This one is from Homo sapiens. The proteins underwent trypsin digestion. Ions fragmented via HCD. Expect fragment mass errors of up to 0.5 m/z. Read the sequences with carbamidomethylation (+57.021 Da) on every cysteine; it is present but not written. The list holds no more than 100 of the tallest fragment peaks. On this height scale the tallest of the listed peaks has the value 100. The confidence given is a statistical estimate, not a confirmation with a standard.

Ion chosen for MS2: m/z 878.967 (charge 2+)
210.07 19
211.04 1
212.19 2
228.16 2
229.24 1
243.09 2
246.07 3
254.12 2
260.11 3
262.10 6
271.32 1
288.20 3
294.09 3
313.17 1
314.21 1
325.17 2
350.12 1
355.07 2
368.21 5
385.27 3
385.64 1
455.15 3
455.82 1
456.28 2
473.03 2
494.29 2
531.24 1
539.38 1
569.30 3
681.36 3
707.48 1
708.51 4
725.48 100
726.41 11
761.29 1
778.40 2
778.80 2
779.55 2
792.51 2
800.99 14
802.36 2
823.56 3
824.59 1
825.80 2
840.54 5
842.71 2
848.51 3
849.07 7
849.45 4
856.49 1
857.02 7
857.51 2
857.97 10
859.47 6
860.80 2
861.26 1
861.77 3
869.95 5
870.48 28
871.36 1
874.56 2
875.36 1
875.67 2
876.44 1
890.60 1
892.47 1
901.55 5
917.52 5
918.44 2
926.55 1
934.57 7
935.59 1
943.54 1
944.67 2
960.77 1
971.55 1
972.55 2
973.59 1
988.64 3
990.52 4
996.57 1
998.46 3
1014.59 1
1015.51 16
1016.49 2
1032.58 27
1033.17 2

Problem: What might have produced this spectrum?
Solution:
* RMPQTFRDPATAPLR (0.99)

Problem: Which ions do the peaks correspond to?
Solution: 725.48 (y7) | 840.54 (y8) | 800.99 (y14^2) | 917.52 (b7) | 1032.58 (b8) | 708.51 (y7-NH3) | 823.56 (y8-NH3) | 368.21 (b3-NH3) | 1015.51 (b8-NH3) | 260.11 (a2) | 726.41 (y7 iso1) | 824.59 (y8-NH3 iso1) | 918.44 (b7 iso1) | 1016.49 (b8-NH3 iso1)

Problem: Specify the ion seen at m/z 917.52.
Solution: Identity of m/z 917.52: b7 - the first 7 residues (RMPQTFR), charge 1+.

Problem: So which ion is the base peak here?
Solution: The peak at m/z 725.48 comes from y7, that is, the last 7 residues (PATAPLR), charge 1+.

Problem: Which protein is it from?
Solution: Dual specificity tyrosine-phosphorylation-regulated kinase 1A (DYRK1A, Q13627), residues 80 to 94.